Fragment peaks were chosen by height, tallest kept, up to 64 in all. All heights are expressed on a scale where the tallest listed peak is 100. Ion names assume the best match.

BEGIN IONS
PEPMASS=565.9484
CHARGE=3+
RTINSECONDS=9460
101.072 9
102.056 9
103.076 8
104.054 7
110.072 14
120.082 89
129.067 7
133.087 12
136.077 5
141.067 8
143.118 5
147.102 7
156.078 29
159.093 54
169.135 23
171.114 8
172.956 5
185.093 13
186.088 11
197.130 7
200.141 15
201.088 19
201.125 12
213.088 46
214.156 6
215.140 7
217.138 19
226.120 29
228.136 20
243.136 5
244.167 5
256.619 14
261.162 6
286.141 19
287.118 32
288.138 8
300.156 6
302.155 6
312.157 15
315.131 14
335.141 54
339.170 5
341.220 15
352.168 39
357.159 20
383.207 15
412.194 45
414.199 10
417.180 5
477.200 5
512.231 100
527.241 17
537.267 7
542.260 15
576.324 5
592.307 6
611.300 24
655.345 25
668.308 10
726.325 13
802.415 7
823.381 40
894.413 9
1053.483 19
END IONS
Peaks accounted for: y1+ = 156.078 | y2+ = 287.118 | y4+ = 512.231 | y4++ = 256.619 | y5+ = 611.300 | y6+ = 726.325 | y7+ = 823.381 | y7++ = 412.194 | y8+ = 894.413 | b3+ = 186.088 | b4+ = 315.131 | b5+ = 414.199 | b6+ = 542.260 | b7+ = 655.345 | b8+ = 802.415 | internal GA = 129.067 | internal VP-CO = 169.135 | internal PD-CO = 185.093 | internal VP = 197.130 | internal VQ-CO = 200.141 | internal AE = 201.088 | internal PD = 213.088 | internal PQ = 226.120 | internal VQ = 228.136 | internal IF = 261.162 | internal AEV = 300.156 | internal PDV = 312.157 | internal VQI = 341.220 | internal PQM = 357.159 | internal PDVPQ = 537.267 | internal PDVPQM = 668.308 | imm. Q = 101.072 | imm. E = 102.056 | imm. M = 104.054 | imm. H = 110.072 | imm. F = 120.082
Candidates, best first:
- GGAEVQIFAPDVPQMH | very strong, 99%
Formula: C75H114N20O23S
Cleavages seen: 12 of 15
Protein: Glutamine amidotransferase-like class 1 domain-containing protein 3, mitochondrial (GATD3, P0DPI2)
Location: 73-88
Species: Homo sapiens
Neutral mass: 1694.823 Da
Residues the ladder does not order: G1-A3, P13-Q14

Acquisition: This sample is of Homo sapiens origin. Experimental condition: method: Q Exactive, LC-MS/MS. Tandem mass spectra were obtained by HCD.